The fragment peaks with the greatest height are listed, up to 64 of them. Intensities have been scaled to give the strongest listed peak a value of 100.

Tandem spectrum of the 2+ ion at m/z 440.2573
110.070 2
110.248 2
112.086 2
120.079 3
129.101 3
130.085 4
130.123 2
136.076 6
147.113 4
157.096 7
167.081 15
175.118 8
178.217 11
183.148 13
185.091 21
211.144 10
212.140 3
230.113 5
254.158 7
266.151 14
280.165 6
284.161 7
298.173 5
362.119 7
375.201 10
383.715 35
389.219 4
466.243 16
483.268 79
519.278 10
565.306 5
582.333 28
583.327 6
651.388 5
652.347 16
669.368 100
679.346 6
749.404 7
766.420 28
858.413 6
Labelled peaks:
- 230.113: y2
- 483.268: y4
- 582.333: y5
- 669.368: y6
- 766.420: y7
- 383.715: y7 2+
- 211.144: b2
- 298.173: b3
- 466.243: y4-NH3
- 565.306: y5-NH3
- 652.347: y6-NH3
- 375.201: y7-NH3 2+
- 280.165: b3-H2O
- 183.148: a2
- 157.096: int. PS-CO
- 167.081: int. PS-H2O
- 185.091: int. PS
- 266.151: int. PSV-H2O
- 284.161: int. PSV
- 112.086: imm(R-NH3)
Top hit: LPSVPRPN, 0.99
Formula: C39H66N12O11; Monoisotopic mass: 878.4974 Da; Mass error: +3.0 ppm; Intensity explained: 80%; Bonds covered: 5 of 7; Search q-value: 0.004; Order taken from the database: P5-R6, P7-N8

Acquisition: The sample was obtained from Pyropia haitanensis. Conditions of this sample: material: thalli; treatment: hydrated (control). Proteins were digested with trypsin. These are HCD spectra acquired on Orbitrap Fusion Lumos.